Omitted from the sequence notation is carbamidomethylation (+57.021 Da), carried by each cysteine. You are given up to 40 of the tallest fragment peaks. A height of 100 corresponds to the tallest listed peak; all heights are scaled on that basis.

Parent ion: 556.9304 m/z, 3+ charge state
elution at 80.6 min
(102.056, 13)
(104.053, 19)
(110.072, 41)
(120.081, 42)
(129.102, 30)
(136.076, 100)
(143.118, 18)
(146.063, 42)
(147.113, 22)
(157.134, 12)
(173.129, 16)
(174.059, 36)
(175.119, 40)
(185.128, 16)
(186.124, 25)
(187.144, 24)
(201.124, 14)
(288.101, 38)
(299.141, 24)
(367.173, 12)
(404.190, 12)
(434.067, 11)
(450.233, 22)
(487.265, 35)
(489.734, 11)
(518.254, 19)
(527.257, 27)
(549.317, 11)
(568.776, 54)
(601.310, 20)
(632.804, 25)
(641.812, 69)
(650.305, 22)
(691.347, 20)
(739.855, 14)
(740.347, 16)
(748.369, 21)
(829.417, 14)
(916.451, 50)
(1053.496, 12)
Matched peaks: y1 = 175.119; y4 = 487.265; y5 = 601.310; y7 = 829.417; y8 = 916.451; y9++ = 527.257; y12++ = 641.812; y13++ = 691.347; y14++ = 748.369; b1 = 174.059; b2 = 288.101; y9-H2O++ = 518.254; y12-H2O++ = 632.804; y14-NH3++ = 739.855; a1 = 146.063; internal GTAH = 367.173; E immonium = 102.056; M immonium = 104.053; H immonium = 110.072
Peptide candidates:
1) [Acetyl]-MNVGTAHSEVNPNTR	99%
Modifications: acetylation on the N-terminus
Formula: C67H109N23O25S
Precursor mass error: +0.5 ppm
Matched intensity: 52%
Cleavages seen: 9 of 14
Protein: ORM1-like protein 3 (ORMDL3, Q8N138)
Protein positions: 1-15
Protein's organism: Homo sapiens
Order not fixed by the main ion series: G4-A6, E9-V10, P12-T14

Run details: Sample from Homo sapiens. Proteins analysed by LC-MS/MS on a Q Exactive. Recorded for this sample: method: Q Exactive, LC-MS/MS. The sample was digested using trypsin. Precursor fragmentation: HCD.